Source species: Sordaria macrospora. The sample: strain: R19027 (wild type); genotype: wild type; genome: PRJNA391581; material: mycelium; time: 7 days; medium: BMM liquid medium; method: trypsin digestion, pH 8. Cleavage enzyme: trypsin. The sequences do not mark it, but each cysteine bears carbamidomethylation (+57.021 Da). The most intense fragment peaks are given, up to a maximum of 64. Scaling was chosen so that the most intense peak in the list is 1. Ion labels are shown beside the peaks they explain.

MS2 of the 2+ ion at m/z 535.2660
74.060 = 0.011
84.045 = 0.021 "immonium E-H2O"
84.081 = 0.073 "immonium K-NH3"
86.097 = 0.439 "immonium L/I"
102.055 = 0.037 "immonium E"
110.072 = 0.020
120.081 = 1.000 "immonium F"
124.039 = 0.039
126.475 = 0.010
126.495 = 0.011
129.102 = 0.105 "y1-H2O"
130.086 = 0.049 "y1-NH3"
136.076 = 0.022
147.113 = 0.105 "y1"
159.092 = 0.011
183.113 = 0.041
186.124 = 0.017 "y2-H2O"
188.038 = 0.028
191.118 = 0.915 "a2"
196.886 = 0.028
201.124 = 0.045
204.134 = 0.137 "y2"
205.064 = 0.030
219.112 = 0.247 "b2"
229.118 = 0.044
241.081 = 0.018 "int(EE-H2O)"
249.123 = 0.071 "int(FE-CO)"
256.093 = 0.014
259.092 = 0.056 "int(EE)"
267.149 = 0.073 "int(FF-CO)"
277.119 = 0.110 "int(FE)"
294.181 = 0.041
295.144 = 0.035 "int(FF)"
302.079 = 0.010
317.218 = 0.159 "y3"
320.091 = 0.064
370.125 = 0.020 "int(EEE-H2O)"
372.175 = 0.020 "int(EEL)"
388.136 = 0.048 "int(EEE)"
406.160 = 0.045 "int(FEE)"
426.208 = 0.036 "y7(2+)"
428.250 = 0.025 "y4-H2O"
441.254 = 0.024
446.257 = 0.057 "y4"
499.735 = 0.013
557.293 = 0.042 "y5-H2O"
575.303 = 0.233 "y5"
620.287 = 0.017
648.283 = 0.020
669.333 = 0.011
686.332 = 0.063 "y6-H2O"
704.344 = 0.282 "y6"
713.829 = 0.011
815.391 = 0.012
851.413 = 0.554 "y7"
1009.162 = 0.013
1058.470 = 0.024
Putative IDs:
1) AFFEEELGK [0.99]
Modifications: none; Calculated monoisotopic mass: 1068.5128 Da; Error: +4.4 ppm; Cleavages seen: 7 of 8; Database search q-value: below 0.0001; From protein: Geranylgeranyl transferase type-2 subunit alpha (SMACR_02326, A0A8S8ZYE0); Species: Sordaria macrospora